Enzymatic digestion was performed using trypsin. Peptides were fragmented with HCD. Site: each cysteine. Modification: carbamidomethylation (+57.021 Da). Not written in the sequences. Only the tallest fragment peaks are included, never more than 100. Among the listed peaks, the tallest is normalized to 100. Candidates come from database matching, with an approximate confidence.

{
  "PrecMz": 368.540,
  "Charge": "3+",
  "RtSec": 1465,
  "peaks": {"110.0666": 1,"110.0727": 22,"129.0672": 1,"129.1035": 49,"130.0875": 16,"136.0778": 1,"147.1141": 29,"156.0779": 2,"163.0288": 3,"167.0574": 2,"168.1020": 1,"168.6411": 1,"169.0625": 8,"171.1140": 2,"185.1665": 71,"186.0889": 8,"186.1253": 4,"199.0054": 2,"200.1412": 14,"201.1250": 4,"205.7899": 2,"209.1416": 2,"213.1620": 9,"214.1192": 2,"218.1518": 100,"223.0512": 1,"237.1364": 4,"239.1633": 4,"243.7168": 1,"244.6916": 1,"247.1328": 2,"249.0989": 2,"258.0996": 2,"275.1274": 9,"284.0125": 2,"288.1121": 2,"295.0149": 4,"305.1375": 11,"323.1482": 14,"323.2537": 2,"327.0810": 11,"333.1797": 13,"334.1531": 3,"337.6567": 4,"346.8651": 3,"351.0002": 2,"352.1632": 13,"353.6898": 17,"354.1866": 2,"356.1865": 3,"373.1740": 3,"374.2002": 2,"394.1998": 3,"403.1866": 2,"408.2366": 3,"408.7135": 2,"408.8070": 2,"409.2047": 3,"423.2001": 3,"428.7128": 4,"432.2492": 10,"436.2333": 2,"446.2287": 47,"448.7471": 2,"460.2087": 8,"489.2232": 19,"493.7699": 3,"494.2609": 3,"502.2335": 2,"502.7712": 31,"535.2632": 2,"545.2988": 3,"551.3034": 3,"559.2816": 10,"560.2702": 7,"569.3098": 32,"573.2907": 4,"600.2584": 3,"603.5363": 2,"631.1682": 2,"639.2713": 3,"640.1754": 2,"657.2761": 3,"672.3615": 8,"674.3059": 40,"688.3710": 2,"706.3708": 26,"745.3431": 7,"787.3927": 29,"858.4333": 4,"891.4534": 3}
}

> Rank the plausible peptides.
  VLGQHHVDAK, probability 99%

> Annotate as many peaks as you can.
218.1518 -> y2 | 185.1665 -> a2 | 129.1035 -> y1-18 | 446.2287 -> y8^2+ | 569.3098 -> y5 | 502.7712 -> y9^2+ | 147.1141 -> y1 | 706.3708 -> y6 | 110.0727 -> imm H | 489.2232 -> HHVD internal | 353.6898 -> y6^2+ | 130.0875 -> y1-17 | 200.1412 -> y2-18 | 323.1482 -> GQH internal | 333.1797 -> y3 | 352.1632 -> HVD internal | 432.2492 -> y4 | 213.1620 -> b2 | 275.1274 -> HH internal | 672.3615 -> b6 | 186.0889 -> GQ internal | 460.2087 -> GQHH internal | 237.1364 -> HV internal | 201.1250 -> y2-17 | 409.2047 -> y7-17^2+ | 493.7699 -> y9-18^2+ | 423.2001 -> HVDA internal | 891.4534 -> y8 | 494.2609 -> y9-17^2+ | 551.3034 -> y5-18 | 408.7135 -> y7-18^2+ | 436.2333 -> LGQH internal | 171.1140 -> LG internal | 209.1416 -> HV-28 internal | 247.1328 -> HH-28 internal | 403.1866 -> QHH internal

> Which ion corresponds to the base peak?
The peak at m/z 218.1518 is the ion y2, which here means the last 2 residues (AK), charge 1+.

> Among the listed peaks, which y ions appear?
y1, y2, y3, y4, y5, y6, y8 and y9.

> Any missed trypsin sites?
There are none.

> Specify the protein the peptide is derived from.
Major facilitator superfamily domain-containing protein 4A (MFSD4A, Q8N468), residues 190 to 199.